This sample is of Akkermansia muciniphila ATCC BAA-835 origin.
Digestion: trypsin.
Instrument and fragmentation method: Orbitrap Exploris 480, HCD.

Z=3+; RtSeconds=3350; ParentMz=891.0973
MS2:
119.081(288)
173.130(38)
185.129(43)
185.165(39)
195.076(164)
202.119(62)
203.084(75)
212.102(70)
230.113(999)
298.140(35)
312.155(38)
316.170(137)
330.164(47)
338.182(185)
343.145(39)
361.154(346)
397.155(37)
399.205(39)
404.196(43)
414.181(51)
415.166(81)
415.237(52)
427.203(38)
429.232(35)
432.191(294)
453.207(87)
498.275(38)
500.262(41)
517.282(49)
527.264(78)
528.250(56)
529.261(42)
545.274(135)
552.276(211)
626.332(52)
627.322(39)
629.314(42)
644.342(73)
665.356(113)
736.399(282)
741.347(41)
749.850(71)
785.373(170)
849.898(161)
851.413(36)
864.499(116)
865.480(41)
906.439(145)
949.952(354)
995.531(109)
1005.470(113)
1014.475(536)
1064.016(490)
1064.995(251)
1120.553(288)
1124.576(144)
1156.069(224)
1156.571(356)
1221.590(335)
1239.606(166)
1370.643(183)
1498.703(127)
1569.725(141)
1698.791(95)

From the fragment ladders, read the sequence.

Taking the precursor at m/z 891.0973 with its charge of 3+, we get a neutral mass of 2670.270 Da.

y series, read from the C-terminus, beginning at water plus a proton (19.018):
y2 338.182: +319.164 = a gap, perhaps R + Y
y3 453.207: +115.025 = D
y4 552.276: +99.069 = V
y5 665.356: +113.080 = L/I
y6 736.399: +71.043 = A
y7 864.499: +128.100 = K
y8 995.531: +131.032 = M
y9 1124.576: +129.045 = E
y10 1239.606: +115.030 = D
y11 1370.643: +131.037 = M
y12 1498.703: +128.060 = Q
y13 1569.725: +71.022 = A
Step from the last y ion to MH+: 1101.55 = a gap of unknown composition

Here is the b series, read from the N-terminus and starting from a proton (1.007):
b2 230.113: +229.106 = a gap, perhaps Q + T
b3 361.154: +131.041 = M
b4 432.191: +71.037 = A
b5 545.274: +113.083 = L/I
b6 644.342: +99.068 = V

Across the two ladders, b 644.342 to the complement of y 1569.725: 458.22 = a gap of unknown composition

Combined: [229.106 Da]MALV[458.22 Da]AQMDEMKALVD[319.164 Da]. These steps give only the mass of each gap. L is written for L/I.

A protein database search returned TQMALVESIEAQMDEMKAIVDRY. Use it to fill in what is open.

Gap 229.106 -> TQ (229.106)
Gap 458.22 -> ESIE (458.201)
Gap 319.164 -> RY (319.164)
Its calculated mass is 2670.270 Da, and the precursor gives 2670.270.

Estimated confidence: near certain
Fragment assignments:
185.129	internal-AL
202.119	a2
203.084	internal-MA
212.102	b2-H2O
230.113	b2
312.155	internal-ESI-H2O
316.170	internal-MAL
330.164	internal-ESI
338.182	y2
343.145	b3-H2O
361.154	b3
404.196	a4
414.181	b4-H2O
415.166	b4-NH3
415.237	internal-MALV
429.232	internal-LVES
432.191	b4
453.207	y3
498.275	y8^2
517.282	a5
527.264	b5-H2O
528.250	b5-NH3
545.274	b5
552.276	y4
626.332	b6-H2O
627.322	b6-NH3
644.342	b6
665.356	y5
736.399	y6
741.347	y12-NH3^2
749.850	y12^2
785.373	y13^2
849.898	y14^2
864.499	y7
906.439	y15^2
949.952	y16^2
995.531	y8
1005.470	y17-H2O^2
1014.475	y17^2
1064.016	y18^2
1120.553	y19^2
1124.576	y9
1156.069	y20^2
1156.571	y20^2+i
1221.590	y21^2
1239.606	y10
1370.643	y11
1498.703	y12
1569.725	y13
1698.791	y14